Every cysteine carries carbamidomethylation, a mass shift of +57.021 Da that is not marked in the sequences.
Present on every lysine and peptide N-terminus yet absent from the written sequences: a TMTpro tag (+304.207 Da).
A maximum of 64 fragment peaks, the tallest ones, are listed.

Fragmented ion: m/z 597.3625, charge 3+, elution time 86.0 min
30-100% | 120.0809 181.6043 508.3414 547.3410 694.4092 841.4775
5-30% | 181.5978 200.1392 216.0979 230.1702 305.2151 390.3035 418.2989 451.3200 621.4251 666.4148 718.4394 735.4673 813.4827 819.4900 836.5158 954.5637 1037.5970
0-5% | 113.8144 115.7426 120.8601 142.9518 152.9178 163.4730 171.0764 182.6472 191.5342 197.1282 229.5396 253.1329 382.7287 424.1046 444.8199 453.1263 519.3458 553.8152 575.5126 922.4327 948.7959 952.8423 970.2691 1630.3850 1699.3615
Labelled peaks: {"y1 +K": 451.3200, "y2 +G": 508.3414, "y3 +L": 621.4251, "y4 +N": 735.4673, "y5 +T": 836.5158, "b1 +L": 418.2989, "b2 +E": 547.3410, "b3 +F": 694.4092, "b4 +F": 841.4775, "b5 +L": 954.5637, "y4-17": 718.4394, "y5-17": 819.4900, "b6-18": 1037.5970, "a1": 390.3035, "a2": 519.3458, "a3": 666.4148, "a4": 813.4827, "internal-TN": 216.0979, "Imm-F": 120.0809, "tag ion": 305.2151}
Sequences that fit: {"LEFFLTNLGK": "99%"}
PTMs: only the fixed ones; Molecular formula: C73[13C]14H138N14[15N]4O21; Monoisotopic mass: 1789.0635 Da; Error: +1.2 ppm; Share of listed intensity explained: 78%; Bond coverage: 9 of 9; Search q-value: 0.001; Protein's organism: Mus musculus; Termini: one end was not made by the enzyme; Order taken from the database: none

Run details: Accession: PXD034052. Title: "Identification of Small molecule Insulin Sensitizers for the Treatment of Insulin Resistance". Sample organism: Mus musculus. Proteins were cut into peptides with trypsin. Instrument used: Orbitrap Eclipse. Fragmentation used: HCD.